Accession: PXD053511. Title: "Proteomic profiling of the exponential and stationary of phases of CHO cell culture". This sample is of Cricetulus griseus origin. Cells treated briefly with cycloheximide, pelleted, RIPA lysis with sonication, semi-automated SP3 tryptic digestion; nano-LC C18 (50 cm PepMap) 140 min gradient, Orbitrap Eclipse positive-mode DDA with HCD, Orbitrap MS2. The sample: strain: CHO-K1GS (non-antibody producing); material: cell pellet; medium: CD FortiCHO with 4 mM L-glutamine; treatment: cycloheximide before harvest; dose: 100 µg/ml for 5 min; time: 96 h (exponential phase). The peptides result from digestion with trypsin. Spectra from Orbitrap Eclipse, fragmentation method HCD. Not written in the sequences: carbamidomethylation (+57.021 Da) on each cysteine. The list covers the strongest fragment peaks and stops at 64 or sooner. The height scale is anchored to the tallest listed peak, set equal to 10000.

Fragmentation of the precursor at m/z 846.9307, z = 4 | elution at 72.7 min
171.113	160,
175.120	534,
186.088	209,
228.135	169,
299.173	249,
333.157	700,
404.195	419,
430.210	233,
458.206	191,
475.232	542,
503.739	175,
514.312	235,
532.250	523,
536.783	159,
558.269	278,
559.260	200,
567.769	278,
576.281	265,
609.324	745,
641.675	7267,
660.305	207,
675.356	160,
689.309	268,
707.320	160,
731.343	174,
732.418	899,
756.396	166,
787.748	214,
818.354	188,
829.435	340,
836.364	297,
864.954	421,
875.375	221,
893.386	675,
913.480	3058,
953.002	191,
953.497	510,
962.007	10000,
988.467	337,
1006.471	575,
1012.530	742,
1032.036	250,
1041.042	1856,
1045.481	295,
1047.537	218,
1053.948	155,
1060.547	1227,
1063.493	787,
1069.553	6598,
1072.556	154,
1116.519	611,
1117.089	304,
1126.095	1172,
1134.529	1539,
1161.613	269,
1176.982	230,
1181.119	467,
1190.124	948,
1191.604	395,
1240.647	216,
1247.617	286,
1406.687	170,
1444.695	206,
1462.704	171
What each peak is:
| m/z | ion |
|---|---|
| 171.113 | internal-GI |
| 175.120 | y_1 |
| 186.088 | internal-GQ |
| 228.135 | internal-GIG |
| 299.173 | internal-GIGA |
| 333.157 | b_3 |
| 404.195 | b_4 |
| 430.210 | internal-PAFN |
| 458.206 | b_5-17 |
| 475.232 | b_5 |
| 514.312 | y_4 |
| 536.783 | y_10^2 |
| 558.269 | b_6-18 |
| 576.281 | b_6 |
| 609.324 | y_17^3 |
| 641.675 | y_18^3 |
| 675.356 | y_19^3 |
| 689.309 | b_7-18 |
| 707.320 | b_7 |
| 732.418 | y_6 |
| 818.354 | b_8-18 |
| 829.435 | y_15^2 |
| 836.364 | b_8 |
| 864.954 | y_16^2 |
| 875.375 | b_9-18 |
| 893.386 | b_9 |
| 913.480 | y_17^2 |
| 953.002 | y_18-18^2 |
| 953.497 | y_18-17^2 |
| 962.007 | y_18^2 |
| 988.467 | b_10-18 |
| 1006.471 | b_10 |
| 1012.530 | y_19^2 |
| 1032.036 | y_20-18^2 |
| 1041.042 | y_20^2 |
| 1045.481 | b_11-18 |
| 1060.547 | y_21-18^2 |
| 1063.493 | b_11 |
| 1069.553 | y_21^2 |
| 1072.556 | y_10 |
| 1116.519 | b_12-18 |
| 1117.089 | y_22-18^2 |
| 1126.095 | y_22^2 |
| 1134.529 | b_12 |
| 1161.613 | y_23^2 |
| 1181.119 | y_24-18^2 |
| 1190.124 | y_24^2 |
| 1240.647 | y_12 |
| 1247.617 | b_13 |
| 1444.695 | b_16-18 |
| 1462.704 | b_16 |
Likeliest peptide: FGQAATMEGIGAIGGTPPAFNRPAPGADFAPNKR
Assignment confidence: confident
Runners-up: none in contention
Mods: none
Chemical formula: C150H230N44O44S
Monoisotopic mass: 3383.6833 Da
Intensity explained: 94%
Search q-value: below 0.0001
Taxon: Cricetulus griseus
Stretches of unproven order: F1-Q3, F20-R22, P23-A24, P25-D28, F29-A30, P31-K33